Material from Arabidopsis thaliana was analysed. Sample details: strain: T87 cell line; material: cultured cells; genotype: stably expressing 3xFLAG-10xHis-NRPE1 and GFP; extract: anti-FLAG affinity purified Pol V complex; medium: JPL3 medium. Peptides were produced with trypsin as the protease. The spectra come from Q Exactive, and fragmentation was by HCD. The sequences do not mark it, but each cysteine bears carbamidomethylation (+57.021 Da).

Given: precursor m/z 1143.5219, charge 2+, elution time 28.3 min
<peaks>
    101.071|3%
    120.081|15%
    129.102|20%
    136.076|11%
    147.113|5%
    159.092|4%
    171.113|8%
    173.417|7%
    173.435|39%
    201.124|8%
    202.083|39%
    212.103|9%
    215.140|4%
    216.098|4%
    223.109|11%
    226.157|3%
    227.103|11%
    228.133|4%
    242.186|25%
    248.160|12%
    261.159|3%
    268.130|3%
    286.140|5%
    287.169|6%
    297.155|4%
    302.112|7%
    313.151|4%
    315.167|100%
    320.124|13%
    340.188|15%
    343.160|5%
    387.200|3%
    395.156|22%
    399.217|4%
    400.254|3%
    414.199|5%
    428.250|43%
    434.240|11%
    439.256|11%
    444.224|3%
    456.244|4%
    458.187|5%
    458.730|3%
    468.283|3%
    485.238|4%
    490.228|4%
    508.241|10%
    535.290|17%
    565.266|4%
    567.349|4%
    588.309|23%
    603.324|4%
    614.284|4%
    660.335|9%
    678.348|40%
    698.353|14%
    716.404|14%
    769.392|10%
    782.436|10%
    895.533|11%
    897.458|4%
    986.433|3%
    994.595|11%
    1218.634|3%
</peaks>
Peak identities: 101.071: immonium Q, 129.102: y1-H2O, 136.076: immonium Y, 147.113: y1, 159.092: immonium W, 201.124: b2, 248.160: y2, 268.130: int(PTS-H2O), 286.140: int(PTS), 287.169: a3, 297.155: b3-H2O, 313.151: int(NPT), 315.167: b3, 414.199: int(PTSQ), 434.240: y3, 485.238: int(PTSQA), 535.290: y4, 698.353: y5, 769.392: y6, 897.458: y7, 986.433: y17^2
Putative IDs:
- LSNPTSQAECTAEQAYTWTK: 90%
Formula: C97H148N26O36S; Calculated monoisotopic mass: 2285.0270 Da; Error: +1.0 ppm; Share of listed intensity explained: 35%; Precursor neutral mass: 2285.029 Da; Termini: one end was not made by the enzyme